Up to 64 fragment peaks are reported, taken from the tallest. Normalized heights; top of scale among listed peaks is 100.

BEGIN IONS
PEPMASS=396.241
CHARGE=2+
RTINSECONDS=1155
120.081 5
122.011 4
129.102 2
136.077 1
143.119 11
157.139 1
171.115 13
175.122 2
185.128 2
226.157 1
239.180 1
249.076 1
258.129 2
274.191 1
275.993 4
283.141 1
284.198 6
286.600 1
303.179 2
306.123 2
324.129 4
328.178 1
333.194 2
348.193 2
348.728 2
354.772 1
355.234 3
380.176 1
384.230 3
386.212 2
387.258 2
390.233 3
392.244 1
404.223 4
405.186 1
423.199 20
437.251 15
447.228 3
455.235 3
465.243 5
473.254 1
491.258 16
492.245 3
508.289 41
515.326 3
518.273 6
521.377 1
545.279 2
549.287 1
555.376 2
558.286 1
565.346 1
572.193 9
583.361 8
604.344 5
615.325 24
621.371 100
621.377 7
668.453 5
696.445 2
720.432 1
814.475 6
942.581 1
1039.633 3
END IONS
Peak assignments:
136.077	imm Y
143.119	a2+
171.115	b2+
175.122	y1+
185.128	internal LA
274.191	y2+
284.198	b3+
348.193	internal LAY
355.234	b4+
437.251	y3+
491.258	y4-NH3+
508.289	y4+
604.344	y5-NH3+
621.371	y5+
720.432	y6+
First choice: AVLAYVR (confidence 99%)
Molecular formula: C37H62N10O9 | Calculated mass: 790.4701 Da | Matched intensity: 56% | Taxon: Trypanosoma brucei | Stretches of unproven order: none

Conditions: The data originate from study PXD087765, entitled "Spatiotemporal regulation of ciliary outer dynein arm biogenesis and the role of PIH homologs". The biological source of the sample is Trypanosoma brucei. YFP-IC1 captured on GFP-Trap beads (BioID2 baits on streptavidin beads); on-bead TCEP reduction, MMTS alkylation, overnight trypsin digestion, desalting; LC-MS/MS on TripleTOF 5600. Recorded for this sample: genotype: PIH1D1 RNAi knockdown. Proteins were digested with trypsin. Instrument = TripleTOF 5600.